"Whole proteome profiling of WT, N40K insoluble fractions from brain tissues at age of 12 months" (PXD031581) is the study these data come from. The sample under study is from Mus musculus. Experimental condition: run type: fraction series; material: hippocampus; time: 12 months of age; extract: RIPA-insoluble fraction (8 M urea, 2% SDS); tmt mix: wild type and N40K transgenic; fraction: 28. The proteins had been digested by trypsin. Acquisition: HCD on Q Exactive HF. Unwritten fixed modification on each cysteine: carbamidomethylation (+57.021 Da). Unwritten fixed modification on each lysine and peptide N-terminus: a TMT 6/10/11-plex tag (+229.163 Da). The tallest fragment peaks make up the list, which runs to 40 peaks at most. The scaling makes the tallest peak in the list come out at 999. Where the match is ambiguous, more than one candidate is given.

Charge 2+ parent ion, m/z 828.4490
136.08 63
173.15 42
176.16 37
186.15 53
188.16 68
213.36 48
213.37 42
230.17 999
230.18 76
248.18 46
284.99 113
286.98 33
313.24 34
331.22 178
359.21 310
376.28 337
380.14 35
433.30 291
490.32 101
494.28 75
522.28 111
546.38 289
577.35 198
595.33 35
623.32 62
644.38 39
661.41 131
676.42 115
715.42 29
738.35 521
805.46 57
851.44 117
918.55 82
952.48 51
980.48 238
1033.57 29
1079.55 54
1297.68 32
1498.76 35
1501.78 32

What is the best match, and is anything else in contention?
EYTDLEVSNK (99%)

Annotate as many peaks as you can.
immonium Y 136.08
intact tag 230.17
a1 331.22
b1 359.21
y1 376.28
int YTD 380.14
y2 490.32
a2 494.28
b2 522.28
y3 577.35
a3 595.33
b3 623.32
y4 676.42
b4 738.35
y5 805.46
b5 851.44
y6 918.55
a6 952.48
b6 980.48
y7 1033.57
b7 1079.55
y9 1297.68

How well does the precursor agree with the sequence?
The theoretical value, m/z 828.4483, yields a relative error of +0.9 ppm.